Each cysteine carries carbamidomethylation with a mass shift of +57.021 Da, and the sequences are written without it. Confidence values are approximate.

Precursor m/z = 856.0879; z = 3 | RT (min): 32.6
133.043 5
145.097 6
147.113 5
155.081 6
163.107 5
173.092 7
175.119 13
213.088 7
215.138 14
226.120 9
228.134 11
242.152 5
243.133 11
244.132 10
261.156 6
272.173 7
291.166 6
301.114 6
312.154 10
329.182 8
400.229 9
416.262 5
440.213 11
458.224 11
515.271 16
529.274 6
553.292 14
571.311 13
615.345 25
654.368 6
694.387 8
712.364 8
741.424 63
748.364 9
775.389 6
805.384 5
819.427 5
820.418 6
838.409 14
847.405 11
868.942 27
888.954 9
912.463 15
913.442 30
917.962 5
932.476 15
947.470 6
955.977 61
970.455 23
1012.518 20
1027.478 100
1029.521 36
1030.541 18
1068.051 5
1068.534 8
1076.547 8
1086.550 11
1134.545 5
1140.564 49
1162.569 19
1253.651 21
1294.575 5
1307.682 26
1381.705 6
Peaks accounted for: 175.119 is y1+, 400.229 is y3+, 820.418 is y13++, 868.942 is y14++, 912.463 is y15++, 955.977 is y16++, 1012.518 is y17++, 1076.547 is y18++, 1162.569 is y20++, 775.389 is y20+++, 243.133 is b2+, 1086.550 is y8-H2O+, 947.470 is y16-NH3++, 215.138 is a2+, 301.114 is internal-GDQ, 329.182 is internal-QIS
Best candidate: LEGDQISSPHDVLAEYQQRPQR
Chance of being right: 90%
PTMs: none; Elemental formula: C109H172N34O38; Calculated mass: 2565.2572 Da; Precursor mass error: -6.0 ppm; Intensity explained: 26%; Bonds covered: 9 of 21; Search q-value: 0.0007; From protein: Uridine phosphorylase (UPP1, A5PJH9); Protein positions: 275-296; Neutral mass: 2565.242 Da; Order not shown by the fragments: L1-E2, G3-D4, H10-R19, P20-Q21
Probable second peptide in the scan: ETVQLLGGPGTEEGAPR (2+), giving 272.173 is y2+, 458.224 is b4+, 529.274 is y5+, 571.311 is b5+, 913.442 is y9+, 970.455 is y10+, 1027.478 is y11+, 1140.564 is y12+, 1253.651 is y13+, 1381.705 is y14+

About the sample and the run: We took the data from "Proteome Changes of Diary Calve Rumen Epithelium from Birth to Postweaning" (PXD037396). Material from Bos taurus was analysed. Recorded for this sample: strain: Holstein; material: rumen epithelium. Digestion of the proteins employed trypsin. Data were collected with HCD fragmentation on Q Exactive HF.